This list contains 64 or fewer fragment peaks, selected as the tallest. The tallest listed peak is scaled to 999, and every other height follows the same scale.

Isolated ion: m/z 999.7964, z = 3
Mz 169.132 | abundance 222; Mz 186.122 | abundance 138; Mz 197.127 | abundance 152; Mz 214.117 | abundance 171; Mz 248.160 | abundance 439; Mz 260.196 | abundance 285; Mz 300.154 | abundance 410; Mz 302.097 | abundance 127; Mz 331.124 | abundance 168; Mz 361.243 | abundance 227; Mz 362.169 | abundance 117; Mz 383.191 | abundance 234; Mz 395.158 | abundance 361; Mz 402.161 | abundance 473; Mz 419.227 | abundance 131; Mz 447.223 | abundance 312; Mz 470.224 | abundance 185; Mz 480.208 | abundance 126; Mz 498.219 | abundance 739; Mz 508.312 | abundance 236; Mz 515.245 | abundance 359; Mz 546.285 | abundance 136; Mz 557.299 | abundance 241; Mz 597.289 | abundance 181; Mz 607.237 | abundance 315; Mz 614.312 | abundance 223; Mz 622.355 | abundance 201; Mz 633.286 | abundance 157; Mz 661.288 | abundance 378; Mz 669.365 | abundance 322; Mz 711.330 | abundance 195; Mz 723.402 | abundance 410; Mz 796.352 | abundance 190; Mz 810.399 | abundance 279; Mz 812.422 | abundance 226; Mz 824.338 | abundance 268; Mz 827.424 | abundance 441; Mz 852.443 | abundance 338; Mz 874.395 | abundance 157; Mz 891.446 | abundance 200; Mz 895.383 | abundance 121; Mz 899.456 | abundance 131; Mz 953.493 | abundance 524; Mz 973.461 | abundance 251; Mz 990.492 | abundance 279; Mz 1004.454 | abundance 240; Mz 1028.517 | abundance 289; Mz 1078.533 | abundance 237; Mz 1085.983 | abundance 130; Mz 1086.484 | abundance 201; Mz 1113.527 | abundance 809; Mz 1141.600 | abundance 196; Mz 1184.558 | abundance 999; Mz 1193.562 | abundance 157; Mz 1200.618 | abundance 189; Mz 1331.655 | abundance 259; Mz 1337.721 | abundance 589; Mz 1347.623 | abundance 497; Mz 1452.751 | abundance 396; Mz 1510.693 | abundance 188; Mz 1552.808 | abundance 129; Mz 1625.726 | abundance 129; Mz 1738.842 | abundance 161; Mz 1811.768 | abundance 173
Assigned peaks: 169.132 PV-28 internal; 186.122 VN-28 internal; 197.127 PV internal; 214.117 VN internal; 248.160 y2; 302.097 GED internal; 331.124 b3; 361.243 y3; 383.191 PVGE internal; 402.161 b4; 498.219 b5-17; 508.312 y4; 515.245 b5; 597.289 b6-17; 614.312 b6; 622.355 y5; 711.330 b7-17; 723.402 y6; 810.399 b8-17; 827.424 b8; 852.443 y7; 953.493 y8; 973.461 b9-17; 990.492 b9; 1004.454 y17^2; 1085.983 y18^2; 1086.484 y18^2 iso1; 1113.527 y9; 1184.558 y10; 1347.623 y11; 1510.693 y12; 1625.726 y13; 1811.768 y15
Shortlist:
* TDNALVNVYPVGEDYYAC(cam)TETNFITK, probability 99%
Modifications: carbamidomethylation on C18
Elemental formula: C133H197N31O46S
Monoisotopic mass: 2996.3750 Da
Precursor mass error: -2.5 ppm
Intensity explained: 58%
Order taken from the database: T1-N3, N7-V8, P10-V11, G12-E13, T25-K26

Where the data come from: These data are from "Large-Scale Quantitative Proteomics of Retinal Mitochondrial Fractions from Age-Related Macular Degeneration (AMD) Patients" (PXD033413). The sample comes from Homo sapiens. Recorded for this sample: material: retinal pigment epithelium, organelle-enriched fraction; clinical group: no AMD (Minnesota Grading System stage 1). The proteins had been digested by trypsin. The instrument was Orbitrap Fusion Lumos.